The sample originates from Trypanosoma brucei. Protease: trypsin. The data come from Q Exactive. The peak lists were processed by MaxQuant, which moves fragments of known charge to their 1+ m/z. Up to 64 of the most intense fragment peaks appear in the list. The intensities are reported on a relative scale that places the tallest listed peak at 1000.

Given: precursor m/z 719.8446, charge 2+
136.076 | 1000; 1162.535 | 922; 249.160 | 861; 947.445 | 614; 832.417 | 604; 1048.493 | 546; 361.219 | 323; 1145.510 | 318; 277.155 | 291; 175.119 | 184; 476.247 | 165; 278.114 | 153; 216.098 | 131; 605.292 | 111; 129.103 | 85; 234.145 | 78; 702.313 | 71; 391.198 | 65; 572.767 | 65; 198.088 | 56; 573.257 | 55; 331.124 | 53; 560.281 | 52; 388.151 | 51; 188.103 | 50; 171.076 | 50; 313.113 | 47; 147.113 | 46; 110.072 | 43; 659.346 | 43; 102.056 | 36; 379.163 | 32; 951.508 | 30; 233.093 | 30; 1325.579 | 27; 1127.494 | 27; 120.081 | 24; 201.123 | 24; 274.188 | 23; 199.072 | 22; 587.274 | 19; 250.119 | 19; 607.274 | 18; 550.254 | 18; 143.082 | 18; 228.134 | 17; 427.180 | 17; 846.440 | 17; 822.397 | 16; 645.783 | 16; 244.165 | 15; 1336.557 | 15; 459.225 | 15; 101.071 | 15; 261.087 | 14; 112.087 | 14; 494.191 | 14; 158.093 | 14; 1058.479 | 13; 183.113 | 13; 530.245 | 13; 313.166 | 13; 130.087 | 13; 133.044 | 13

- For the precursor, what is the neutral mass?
  Applying (m/z − 1.00728) × 2 yields 1437.675 Da.

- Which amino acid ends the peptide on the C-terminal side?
  Arginine (R)

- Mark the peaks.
  175.119 [y1] | 274.188 [y2] | 361.219 [y3] | 476.247 [y4] | 605.292 [y5] | 832.417 [y7] | 947.445 [y8] | 1048.493 [y9] | 1162.535 [y10] | 277.155 [b2] | 391.198 [b3] | 607.274 [b5] | 158.093 [y1-NH3] | 459.225 [y4-NH3] | 587.274 [y5-H2O] | 702.313 [y6-NH3] | 1145.510 [y10-NH3] | 572.767 [y10-H2O++] | 573.257 [y10-NH3++] | 249.160 [a2] | 188.103 [int. NT-CO] | 198.088 [int. NT-H2O] | 216.098 [int. NT] | 228.134 [int. LN] | 250.119 [int. YN-CO] | 278.114 [int. YN] | 313.113 [int. NTD-H2O] | 331.124 [int. NTD] | 379.163 [int. YNT] | 494.191 [int. YNTD] | 102.056 [immonium E] | 112.087 [immonium R-NH3] | 136.076 [immonium Y]

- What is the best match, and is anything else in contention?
  LYNTDLNEDSVR
Confidence: 99%
Could also be: none close

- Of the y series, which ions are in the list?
  y1, y2, y3, y4, y5, y7, y8, y9 and y10.

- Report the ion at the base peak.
  The ion immonium Y gives the peak at m/z 136.076; it corresponds to the immonium ion of tyrosine.